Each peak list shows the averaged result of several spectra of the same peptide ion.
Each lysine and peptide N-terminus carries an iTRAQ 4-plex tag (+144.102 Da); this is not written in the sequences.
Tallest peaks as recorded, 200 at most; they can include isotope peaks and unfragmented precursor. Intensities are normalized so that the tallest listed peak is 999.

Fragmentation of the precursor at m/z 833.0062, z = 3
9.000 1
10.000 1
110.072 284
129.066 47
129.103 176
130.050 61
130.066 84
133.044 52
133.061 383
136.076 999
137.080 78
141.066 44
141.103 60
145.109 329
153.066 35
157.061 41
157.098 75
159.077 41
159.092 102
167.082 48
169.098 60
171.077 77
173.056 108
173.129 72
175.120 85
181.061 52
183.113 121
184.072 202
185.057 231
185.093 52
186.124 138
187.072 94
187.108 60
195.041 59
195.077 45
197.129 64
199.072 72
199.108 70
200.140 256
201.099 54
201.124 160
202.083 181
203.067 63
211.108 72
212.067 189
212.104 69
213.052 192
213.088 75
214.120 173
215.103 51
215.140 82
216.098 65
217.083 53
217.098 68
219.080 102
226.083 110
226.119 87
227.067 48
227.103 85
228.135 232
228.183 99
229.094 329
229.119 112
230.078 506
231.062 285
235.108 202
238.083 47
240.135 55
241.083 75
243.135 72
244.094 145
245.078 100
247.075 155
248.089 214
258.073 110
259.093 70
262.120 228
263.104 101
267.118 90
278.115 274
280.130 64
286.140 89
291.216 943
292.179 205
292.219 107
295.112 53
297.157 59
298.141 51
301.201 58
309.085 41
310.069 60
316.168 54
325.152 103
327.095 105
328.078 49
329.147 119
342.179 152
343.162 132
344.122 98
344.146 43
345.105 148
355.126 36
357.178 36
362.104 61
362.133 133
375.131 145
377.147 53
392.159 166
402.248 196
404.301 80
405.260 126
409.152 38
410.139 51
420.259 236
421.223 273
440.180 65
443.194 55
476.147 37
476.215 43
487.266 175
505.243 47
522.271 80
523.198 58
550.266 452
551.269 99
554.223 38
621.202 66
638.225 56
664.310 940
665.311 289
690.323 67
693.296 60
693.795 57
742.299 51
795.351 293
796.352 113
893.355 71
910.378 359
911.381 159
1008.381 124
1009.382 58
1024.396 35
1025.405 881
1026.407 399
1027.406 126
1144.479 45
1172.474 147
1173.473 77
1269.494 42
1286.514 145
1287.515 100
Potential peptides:
1) FEENMDDFNVDMYNNINDN	99%
Modified residues: only the fixed ones
Bonds covered: 12 of 18
Identified fragments: y1 133.061; y2 248.089; y3 362.133; b1 292.179; b2 421.223; b3 550.266; b4 664.310; b5 795.351; b6 910.378; b7 1025.405; b8 1172.474; b9 1286.514; y2-18 230.078; y2-17 231.062; y3-18 344.122; y3-17 345.105; b6-17 893.355; b7-17 1008.381; b9-17 1269.494; a3 522.271; a8 1144.479; int NVD 329.147; int NNI 342.179; int IND 343.162; int MDD 362.104; int ENM 375.131; int DFN 377.147; int YNN 392.159; int MYN 409.152; int DMY 410.139; int NMDD 476.147; int DFNV 476.215; int YNNI 505.243; int MYNN 523.198; Y immonium 136.076; whole tag 145.109; Y immonium M+1 137.080; b3 M+1 551.269; b4 M+1 665.311; b5 M+1 796.352; b6 M+1 911.381; b7-17 M+1 1009.382; b7 M+1 1026.407; b7 M+2 1027.406; b8 M+1 1173.473; b9 M+1 1287.515

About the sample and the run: Organism(s): Plasmodium falciparum. The technique used to fragment the peptides was HCD.